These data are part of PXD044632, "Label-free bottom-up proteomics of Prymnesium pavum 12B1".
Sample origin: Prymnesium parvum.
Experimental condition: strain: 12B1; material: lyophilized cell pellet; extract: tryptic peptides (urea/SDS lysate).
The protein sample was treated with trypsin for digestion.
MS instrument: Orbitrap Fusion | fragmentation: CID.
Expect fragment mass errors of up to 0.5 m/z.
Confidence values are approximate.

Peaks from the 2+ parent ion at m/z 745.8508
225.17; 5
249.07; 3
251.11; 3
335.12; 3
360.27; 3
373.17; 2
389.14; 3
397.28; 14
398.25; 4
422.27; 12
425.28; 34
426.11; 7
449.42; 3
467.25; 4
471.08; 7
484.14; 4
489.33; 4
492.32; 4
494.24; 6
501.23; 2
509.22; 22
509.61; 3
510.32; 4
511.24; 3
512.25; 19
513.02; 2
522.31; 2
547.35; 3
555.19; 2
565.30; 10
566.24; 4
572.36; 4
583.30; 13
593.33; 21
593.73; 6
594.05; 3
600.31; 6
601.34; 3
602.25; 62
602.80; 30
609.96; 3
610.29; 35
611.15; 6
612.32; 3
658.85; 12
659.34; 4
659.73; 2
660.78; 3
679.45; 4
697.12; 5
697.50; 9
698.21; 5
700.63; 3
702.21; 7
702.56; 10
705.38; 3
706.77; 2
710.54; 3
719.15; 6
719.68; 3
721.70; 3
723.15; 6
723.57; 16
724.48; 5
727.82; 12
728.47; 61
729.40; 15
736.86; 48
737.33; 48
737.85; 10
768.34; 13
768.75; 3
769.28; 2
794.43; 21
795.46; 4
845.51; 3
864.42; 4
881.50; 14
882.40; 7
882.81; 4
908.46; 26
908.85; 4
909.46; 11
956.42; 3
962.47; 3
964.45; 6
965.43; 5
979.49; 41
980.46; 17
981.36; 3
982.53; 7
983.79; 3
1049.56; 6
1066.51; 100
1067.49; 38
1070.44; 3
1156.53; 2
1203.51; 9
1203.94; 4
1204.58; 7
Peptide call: SSIHSANALTSSC(+57.02)R [0.99]
Modified residues: carbamidomethylation on C13 | Formula: C58H99N21O23S | Calculated mass: 1489.6943 Da | Share of listed intensity explained: 61% | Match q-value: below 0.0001 | Taxon: Prymnesium parvum | Observed mass: 1489.687 Da
Peak labels:
335.12 → y2
397.28 → a4
422.27 → y3
425.28 → b4
426.11 → b4+i
494.24 → b5-18
509.22 → y4
512.25 → b5
565.30 → b6-18
566.24 → b6-18+i
583.30 → b6
593.33 → y5-17 or y11-18^2
602.25 → y11^2
610.29 → y5
611.15 → y5+i
658.85 → y12^2 or b13^2
702.56 → y13^2
705.38 → y6-18
737.33 → prec-18^2
768.34 → b8
794.43 → y7
795.46 → y7+i
864.42 → b9-17
881.50 → b9
882.40 → b9+i
908.46 → y8
962.47 → y9-17
964.45 → b10-18
979.49 → y9
980.46 → y9+i
982.53 → b10
1066.51 → y10
1067.49 → y10+i
1156.53 → b12
1203.51 → y11